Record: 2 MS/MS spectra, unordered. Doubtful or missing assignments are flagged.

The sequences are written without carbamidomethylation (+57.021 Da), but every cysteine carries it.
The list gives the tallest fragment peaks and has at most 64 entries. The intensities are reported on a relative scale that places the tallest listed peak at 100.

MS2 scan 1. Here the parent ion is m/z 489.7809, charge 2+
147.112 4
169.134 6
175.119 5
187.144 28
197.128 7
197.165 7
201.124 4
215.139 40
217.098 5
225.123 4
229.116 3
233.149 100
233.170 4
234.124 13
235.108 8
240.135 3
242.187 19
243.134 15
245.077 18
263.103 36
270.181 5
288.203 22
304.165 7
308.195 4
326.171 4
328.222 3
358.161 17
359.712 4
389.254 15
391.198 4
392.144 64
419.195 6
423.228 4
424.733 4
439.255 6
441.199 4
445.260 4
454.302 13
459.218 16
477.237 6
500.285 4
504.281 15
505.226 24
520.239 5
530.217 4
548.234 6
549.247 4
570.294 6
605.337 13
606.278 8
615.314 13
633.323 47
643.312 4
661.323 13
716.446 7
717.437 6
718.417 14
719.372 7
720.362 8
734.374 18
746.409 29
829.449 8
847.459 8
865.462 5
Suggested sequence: LKFDELTL
Match confidence: moderate, 70%
Alternative assignments: LKFDELTI, very low, 25%
These differ only by I and L, which have the same mass.
Fragment annotation (best match): [(215.139, "y2-H2O"), (233.149, "y2"), (242.187, "b2"), (328.222, "y3-H2O"), (358.161, "internal DEL"), (389.254, "b3"), (391.198, "internal KFD"), (392.144, "internal FDE"), (504.281, "b4"), (505.226, "internal FDEL"), (520.239, "internal KFDE"), (615.314, "b5-H2O"), (633.323, "b5"), (718.417, "a6"), (746.409, "b6"), (829.449, "b7-H2O"), (847.459, "b7"), (865.462, "y7")]

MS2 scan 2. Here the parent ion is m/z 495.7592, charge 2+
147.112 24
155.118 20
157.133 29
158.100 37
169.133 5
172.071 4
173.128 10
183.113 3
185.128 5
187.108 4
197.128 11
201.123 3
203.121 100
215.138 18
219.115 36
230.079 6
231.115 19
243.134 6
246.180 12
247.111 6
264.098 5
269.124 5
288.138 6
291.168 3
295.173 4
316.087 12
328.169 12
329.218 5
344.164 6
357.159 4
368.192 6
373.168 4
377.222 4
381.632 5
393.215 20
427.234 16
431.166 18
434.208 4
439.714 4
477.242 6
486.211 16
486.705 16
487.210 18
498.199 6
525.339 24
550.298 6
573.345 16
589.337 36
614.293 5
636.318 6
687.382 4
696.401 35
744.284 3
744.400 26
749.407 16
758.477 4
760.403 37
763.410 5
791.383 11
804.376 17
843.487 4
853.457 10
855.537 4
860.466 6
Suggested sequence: MVGNPVM[+15.9949]VK
Match confidence: moderate, 70%
Alternative assignments: M[+15.9949]VGNPVMVK, very low, 25%
The fragments leave the site open.
From protein: FecR protein domain-containing protein (B9G79_06095, A0A1Z3N6U7) | Protein positions: 169-177
Fragment annotation (best match): [(147.112, "y1"), (203.121, "a2"), (231.115, "b2"), (246.180, "y2"), (269.124, "internal GNP"), (288.138, "b3"), (295.173, "y5++"), (329.218, "y3-CH4SO"), (344.164, "internal PVM[+15.9949]"), (368.192, "internal VGNP"), (393.215, "y3"), (525.339, "y5-CH4SO"), (589.337, "y5"), (696.401, "y7-CH4SO"), (760.403, "y7")]

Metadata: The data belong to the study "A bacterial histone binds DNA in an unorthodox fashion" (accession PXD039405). The study tests whether the histone-fold protein Bd0055 is an abundant chromatin component in the predatory bacterium Bdellovibrio bacteriovorus. Label-free proteomics was done on whole cell extracts of attack-phase cells and on sucrose-gradient fractions (soluble top fraction versus nucleoid fraction) to measure protein abundance and nucleoid enrichment. This deposit holds whole cell extract runs and top-fraction runs, each in duplicate. For digestion, trypsin was used. Frag. method: HCD.